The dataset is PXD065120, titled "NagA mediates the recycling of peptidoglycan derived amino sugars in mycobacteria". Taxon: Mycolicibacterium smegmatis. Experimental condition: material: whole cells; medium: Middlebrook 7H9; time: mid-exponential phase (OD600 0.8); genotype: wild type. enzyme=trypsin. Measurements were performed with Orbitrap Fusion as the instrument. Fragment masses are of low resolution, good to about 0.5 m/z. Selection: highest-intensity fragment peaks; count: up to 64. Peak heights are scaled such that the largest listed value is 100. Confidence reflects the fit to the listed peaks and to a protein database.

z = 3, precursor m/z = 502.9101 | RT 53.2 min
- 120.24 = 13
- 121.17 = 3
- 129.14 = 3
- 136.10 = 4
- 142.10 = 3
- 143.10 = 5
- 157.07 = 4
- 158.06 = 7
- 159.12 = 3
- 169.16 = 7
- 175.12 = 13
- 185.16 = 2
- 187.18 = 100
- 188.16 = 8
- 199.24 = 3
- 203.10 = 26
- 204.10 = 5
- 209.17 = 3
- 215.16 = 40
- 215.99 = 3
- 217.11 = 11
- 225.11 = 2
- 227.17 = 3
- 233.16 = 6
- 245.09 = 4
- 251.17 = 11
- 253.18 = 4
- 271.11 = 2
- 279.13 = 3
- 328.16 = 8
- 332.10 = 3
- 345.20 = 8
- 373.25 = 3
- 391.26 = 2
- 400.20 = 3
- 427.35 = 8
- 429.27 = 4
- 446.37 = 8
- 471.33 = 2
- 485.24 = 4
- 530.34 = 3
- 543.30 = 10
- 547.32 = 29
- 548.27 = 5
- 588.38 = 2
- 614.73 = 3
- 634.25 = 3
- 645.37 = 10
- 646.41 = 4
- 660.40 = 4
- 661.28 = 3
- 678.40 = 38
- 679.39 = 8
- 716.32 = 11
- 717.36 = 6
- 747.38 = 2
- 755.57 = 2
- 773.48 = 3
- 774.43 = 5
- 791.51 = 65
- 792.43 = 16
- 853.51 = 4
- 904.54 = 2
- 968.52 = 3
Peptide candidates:
1) FMIFDHAGNEVAR (high, 99%)
Chemical formula: C67H99N19O19S | Calculated mass: 1505.7085 Da | Precursor mass error: -0.0 ppm | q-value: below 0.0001 | Measured neutral mass: 1505.708 Da | Order taken from the database: F1-M2, I3-F4, N9-E10, V11-A12
Annotated peaks:
| m/z | ion |
|---|---|
| 157.07 | y1-H2O |
| 158.06 | y1-NH3 |
| 175.12 | y1 |
| 251.17 | a2 |
| 279.13 | b2 |
| 345.20 | y3 |
| 427.35 | y8++ |
| 588.38 | y5 |
| 645.37 | y6 |
| 646.41 | y6 iso1 |
| 716.32 | y7 |
| 717.36 | y7 iso1 |
| 791.51 | b6 |
| 792.43 | b6 iso1 |
| 853.51 | y8 |
| 968.52 | y9 |